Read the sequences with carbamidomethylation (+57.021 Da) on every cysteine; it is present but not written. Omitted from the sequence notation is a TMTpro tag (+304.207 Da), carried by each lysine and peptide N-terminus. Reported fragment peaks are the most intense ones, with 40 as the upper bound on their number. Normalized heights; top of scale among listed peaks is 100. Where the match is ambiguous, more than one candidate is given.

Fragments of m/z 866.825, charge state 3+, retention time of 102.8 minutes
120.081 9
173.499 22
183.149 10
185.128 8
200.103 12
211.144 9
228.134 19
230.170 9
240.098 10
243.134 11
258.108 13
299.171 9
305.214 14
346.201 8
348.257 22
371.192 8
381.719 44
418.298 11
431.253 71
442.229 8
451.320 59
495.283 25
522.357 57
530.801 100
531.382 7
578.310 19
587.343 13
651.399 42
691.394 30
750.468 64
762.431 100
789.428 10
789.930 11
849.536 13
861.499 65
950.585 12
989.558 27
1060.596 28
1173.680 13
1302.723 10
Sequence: SGELAVQALEQFATVVEAK - almost certain, 99%
PTMs: only the fixed ones
Molecular formula: C104[13C]14H194N24[15N]4O36
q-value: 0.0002
Source protein: Very long-chain specific acyl-CoA dehydrogenase, mitochondrial (Acadvl, P45953)
Residues: 532-550
Organism: Rattus norvegicus
Neutral mass: 2597.453 Da
Order taken from the database: S1-E3, Q11-A13
What each peak is: 451.320 = y1 | 522.357 = y2 | 651.399 = y3 | 750.468 = y4 | 849.536 = y5 | 950.585 = y6 | 578.310 = b3 | 691.394 = b4 | 762.431 = b5 | 861.499 = b6 | 989.558 = b7 | 1060.596 = b8 | 1173.680 = b9 | 1302.723 = b10 | 431.253 = b2-H2O | 185.128 = int(LA) | 200.103 = int(QA) | 228.134 = int(VQ) | 240.098 = int(EQ-H2O) | 243.134 = int(EL) | 258.108 = int(EQ) | 299.171 = int(AVQ) | 371.192 = int(LEQ) | 442.229 = int(QALE) | 120.081 = immonium F | 305.214 = cleaved tag

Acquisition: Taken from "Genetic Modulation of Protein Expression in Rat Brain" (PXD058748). Source organism: Rattus norvegicus. Recorded for this sample: material: whole brain. Proteins were proteolysed with trypsin. Recorded with HCD fragmentation (instrument: Orbitrap Fusion).